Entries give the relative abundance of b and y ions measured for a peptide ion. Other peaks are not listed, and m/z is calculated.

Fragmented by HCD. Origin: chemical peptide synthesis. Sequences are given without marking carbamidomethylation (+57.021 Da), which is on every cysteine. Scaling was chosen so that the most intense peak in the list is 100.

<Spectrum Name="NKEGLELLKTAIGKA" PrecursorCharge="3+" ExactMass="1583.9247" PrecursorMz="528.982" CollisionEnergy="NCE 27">
<mass_to_charge>218.150 243.145 275.171 344.721 372.188 388.255 401.263 457.805 459.293 513.303 560.340 599.346 607.379 655.888 671.336 671.901 684.398 688.435 784.420 897.504</mass_to_charge>
<ab>12 18 12 12 12 6 6 12 6 6 24 12 35 24 18 100 24 12 18 18</ab>
<ann>"y2" "b2" "y3" "y7^2" "b3" "y4" "y8^2" "y9^2" "y5" "b9^2" "y6" "b11^2" "y12^2" "b12^2" "b6" "y13^2" "b13^2" "y7" "b7" "b8"</ann>
</Spectrum>

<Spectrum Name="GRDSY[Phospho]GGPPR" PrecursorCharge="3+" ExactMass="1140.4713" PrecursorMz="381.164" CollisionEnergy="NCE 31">
<mass_to_charge>175.119 185.116 213.627 214.130 272.172 329.157 369.224 416.189 426.246 483.267 659.219 716.240 773.261</mass_to_charge>
<ab>32 51 3 7 68 17 71 67 31 100 6 12 21</ab>
<ann>"y1" "y3^2" "y4^2" "b2" "y2" "b3" "y3" "b4" "y4" "y5" "b5" "b6" "b7"</ann>
</Spectrum>

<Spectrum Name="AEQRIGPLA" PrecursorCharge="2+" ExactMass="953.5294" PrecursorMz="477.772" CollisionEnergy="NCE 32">
<mass_to_charge>201.087 203.139 300.192 328.180 357.213 376.706 470.297 485.247 598.331 626.398 655.352 752.405 754.457 865.489 883.500</mass_to_charge>
<ab>21 2 13 14 6 18 2 28 14 19 100 4 73 14 8</ab>
<ann>"b2" "y2" "y3" "b6^2" "y4" "b7^2" "y5" "b4" "b5" "y6" "b6" "b7" "y7" "b8" "y8"</ann>
</Spectrum>

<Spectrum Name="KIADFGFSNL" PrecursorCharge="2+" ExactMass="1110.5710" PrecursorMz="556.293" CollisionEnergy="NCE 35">
<mass_to_charge>132.102 242.186 246.145 288.163 313.223 316.674 333.177 428.250 433.724 480.245 575.319 632.340 684.335 779.409 866.441 980.484</mass_to_charge>
<ab>40 9 30 2 17 3 8 41 5 3 27 100 3 55 21 20</ab>
<ann>"y1" "b2" "y2" "b5^2" "b3" "b6^2" "y3" "b4" "b8^2" "y4" "b5" "b6" "y6" "b7" "b8" "b9"</ann>
</Spectrum>

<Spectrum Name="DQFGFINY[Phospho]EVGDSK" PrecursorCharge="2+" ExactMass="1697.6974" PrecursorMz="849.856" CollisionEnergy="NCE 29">
<mass_to_charge>147.113 234.145 244.093 391.161 406.193 448.183 505.262 595.251 728.313 877.334 991.377 1104.461 1251.529 1308.551 1455.619</mass_to_charge>
<ab>9 16 100 11 32 12 10 12 51 28 94 77 40 84 36</ab>
<ann>"y1" "y2" "b2" "b3" "y4" "b4" "y5" "b5" "y12^2" "y7" "y8" "y9" "y10" "y11" "y12"</ann>
</Spectrum>